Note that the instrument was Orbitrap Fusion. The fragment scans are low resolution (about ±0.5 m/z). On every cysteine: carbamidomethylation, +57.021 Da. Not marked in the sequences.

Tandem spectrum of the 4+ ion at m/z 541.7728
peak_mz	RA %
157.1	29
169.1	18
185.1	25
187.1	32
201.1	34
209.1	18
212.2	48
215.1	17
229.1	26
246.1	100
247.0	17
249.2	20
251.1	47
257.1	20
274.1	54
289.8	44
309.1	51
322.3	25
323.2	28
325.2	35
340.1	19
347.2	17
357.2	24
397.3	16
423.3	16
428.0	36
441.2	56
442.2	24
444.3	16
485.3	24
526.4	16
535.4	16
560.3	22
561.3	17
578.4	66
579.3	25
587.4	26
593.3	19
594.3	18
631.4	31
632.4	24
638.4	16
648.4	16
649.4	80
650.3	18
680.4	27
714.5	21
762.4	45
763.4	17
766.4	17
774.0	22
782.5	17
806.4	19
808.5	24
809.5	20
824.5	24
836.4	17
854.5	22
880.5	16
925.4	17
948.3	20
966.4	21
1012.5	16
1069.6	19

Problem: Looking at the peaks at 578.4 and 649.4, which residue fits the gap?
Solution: The residue mass of alanine (A) is 71.0, which matches the gap of 71.0.

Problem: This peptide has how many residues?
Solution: Residue count: 19.

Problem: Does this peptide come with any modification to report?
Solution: Yes, the peptide bears a heavy SILAC label on K19.

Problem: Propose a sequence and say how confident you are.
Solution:
#1 LCLTLHNNEGSYLAHTQGK(+8) (99%)

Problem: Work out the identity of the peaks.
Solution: [(212.2, "y2"), (246.1, "a2"), (274.1, "b2"), (289.8, "y5++"), (322.3, "y3-H2O"), (323.2, "y3-NH3"), (325.2, "y6++"), (340.1, "y3"), (423.3, "y4-H2O"), (441.2, "y4"), (535.4, "y10++"), (560.3, "y5-H2O"), (578.4, "y5"), (579.3, "y5 13C"), (631.4, "y17+++ or y6-H2O"), (649.4, "y6"), (650.3, "y6 13C"), (762.4, "y7"), (763.4, "y7 13C"), (782.5, "y14++"), (824.5, "a7"), (925.4, "y8"), (966.4, "b8"), (1012.5, "y9"), (1069.6, "y10")]

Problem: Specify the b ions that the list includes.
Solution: b2 and b8.

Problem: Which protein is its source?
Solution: Splicing factor 3A subunit 2 (SF3A2, Q15428), residues 58 to 76.

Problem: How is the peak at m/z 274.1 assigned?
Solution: The peak at m/z 274.1 belongs to b2, i.e. the first 2 residues (LC), charge 1+.

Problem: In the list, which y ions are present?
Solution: y2, y3, y4, y5, y6, y7, y8, y9, y10 and y14.